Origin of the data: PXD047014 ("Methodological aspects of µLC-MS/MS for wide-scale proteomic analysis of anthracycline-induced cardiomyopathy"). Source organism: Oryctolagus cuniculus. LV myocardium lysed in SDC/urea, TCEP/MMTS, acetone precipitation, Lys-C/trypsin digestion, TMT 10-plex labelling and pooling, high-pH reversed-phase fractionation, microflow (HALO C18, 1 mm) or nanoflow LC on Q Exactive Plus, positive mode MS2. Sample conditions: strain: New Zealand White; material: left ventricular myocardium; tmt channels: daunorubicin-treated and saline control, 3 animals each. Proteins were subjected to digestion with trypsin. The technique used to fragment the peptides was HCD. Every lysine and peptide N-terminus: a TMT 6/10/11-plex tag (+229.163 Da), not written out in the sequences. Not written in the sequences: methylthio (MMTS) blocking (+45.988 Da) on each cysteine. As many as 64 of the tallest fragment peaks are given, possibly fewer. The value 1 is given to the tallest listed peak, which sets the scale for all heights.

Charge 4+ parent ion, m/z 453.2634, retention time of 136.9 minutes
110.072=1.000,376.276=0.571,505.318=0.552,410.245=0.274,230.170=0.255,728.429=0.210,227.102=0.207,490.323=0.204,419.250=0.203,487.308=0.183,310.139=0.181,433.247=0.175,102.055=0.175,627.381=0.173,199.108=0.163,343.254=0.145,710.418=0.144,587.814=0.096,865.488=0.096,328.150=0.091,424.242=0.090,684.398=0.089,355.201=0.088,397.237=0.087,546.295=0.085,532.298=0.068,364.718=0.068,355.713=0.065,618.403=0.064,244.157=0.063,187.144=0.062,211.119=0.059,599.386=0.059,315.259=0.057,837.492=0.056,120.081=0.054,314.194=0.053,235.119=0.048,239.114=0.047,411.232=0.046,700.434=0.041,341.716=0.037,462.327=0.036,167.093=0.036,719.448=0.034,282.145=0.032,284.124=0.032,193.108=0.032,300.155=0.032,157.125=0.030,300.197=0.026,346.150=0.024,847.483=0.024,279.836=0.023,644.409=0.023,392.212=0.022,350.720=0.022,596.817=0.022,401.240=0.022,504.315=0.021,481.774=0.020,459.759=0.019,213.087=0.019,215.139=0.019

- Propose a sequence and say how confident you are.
  - LFHTHPETLEK, probability 0.99

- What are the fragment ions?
  imm(E) = 102.055, imm(H) = 110.072, imm(F) = 120.081, int(TL-CO) = 187.144, int(PE-CO) = 199.108, int(HT-CO) = 211.119, int(TL) = 215.139, int(PE) = 227.102, whole tag = 230.170, int(HP) = 235.119, int(HT) = 239.114, y2-H2O 2+ = 244.157, int(PET-H2O) = 310.139, b3 2+ = 314.194, a1 = 315.259, int(PET) = 328.150, b1 = 343.254, b4-H2O 2+ = 355.713, b4 2+ = 364.718, y1 = 376.276, b5-H2O 2+ = 424.242, b5 2+ = 433.247, a2 = 462.327, b6 2+ = 481.774, y2-H2O = 487.308, b2 = 490.323, y2 = 505.318, b7 2+ = 546.295, b8-H2O 2+ = 587.814, b8 2+ = 596.817, a3 = 599.386, y3 = 618.403, b3 = 627.381, a4 = 700.434, b4-H2O = 710.418, y4 = 719.448, b4 = 728.429, a5 = 837.492, b5-H2O = 847.483, b5 = 865.488

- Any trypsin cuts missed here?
  None were missed.

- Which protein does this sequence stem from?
  Myoglobin (MB, P02170), residues 33 to 43.

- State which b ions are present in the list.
  b1, b2, b3, b4, b5, b6, b7 and b8.

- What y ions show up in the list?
  y1, y2, y3 and y4.